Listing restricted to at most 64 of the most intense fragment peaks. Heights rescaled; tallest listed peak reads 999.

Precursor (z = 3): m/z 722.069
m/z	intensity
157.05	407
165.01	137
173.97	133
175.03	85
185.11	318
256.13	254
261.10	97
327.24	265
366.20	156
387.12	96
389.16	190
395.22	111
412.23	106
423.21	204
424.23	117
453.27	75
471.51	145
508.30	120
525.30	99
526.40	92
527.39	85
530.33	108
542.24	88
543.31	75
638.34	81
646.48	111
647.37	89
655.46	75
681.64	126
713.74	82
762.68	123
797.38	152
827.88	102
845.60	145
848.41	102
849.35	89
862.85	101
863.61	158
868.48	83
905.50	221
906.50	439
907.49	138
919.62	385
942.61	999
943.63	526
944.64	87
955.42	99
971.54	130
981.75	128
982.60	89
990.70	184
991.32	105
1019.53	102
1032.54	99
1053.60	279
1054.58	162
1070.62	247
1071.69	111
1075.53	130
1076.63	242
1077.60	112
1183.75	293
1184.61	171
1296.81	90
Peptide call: AIAALAENNLLQPGEEVGVKK (0.99)
Bonds covered: 11 of 20; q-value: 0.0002; Precursor neutral mass: 2163.185 Da
Assignments: a2 = 157.05 | b2 = 185.11 | b3 = 256.13 | b4 = 327.24 | y5 = 530.33 | y15²⁺ = 827.88 | y8 = 845.60 | y16²⁺ = 862.85 | b9 = 868.48 | y17²⁺ = 919.62 | y9 = 942.61 | y9 M+1 = 943.63 | y18²⁺ = 955.42 | b10 or y19-H2O²⁺ = 981.75 | y19²⁺ = 990.70 | y10 = 1070.62 | y10 M+1 = 1071.69 | b11-H2O = 1076.63 | b11-H2O M+1 = 1077.60 | y11 = 1183.75 | y11 M+1 = 1184.61 | y12 = 1296.81

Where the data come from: Sample conditions: organism: enrichment culture (Acetobacterium wieringae and Comamonas sp.); material: cells; medium: H2/bicarbonate minimal medium; treatment: no isoprene; time: 10 days. Protease for the digest: trypsin. Peptides were fragmented with HCD and the spectra were recorded on Orbitrap Fusion Lumos. The fragment scans are low resolution (about ±0.5 m/z).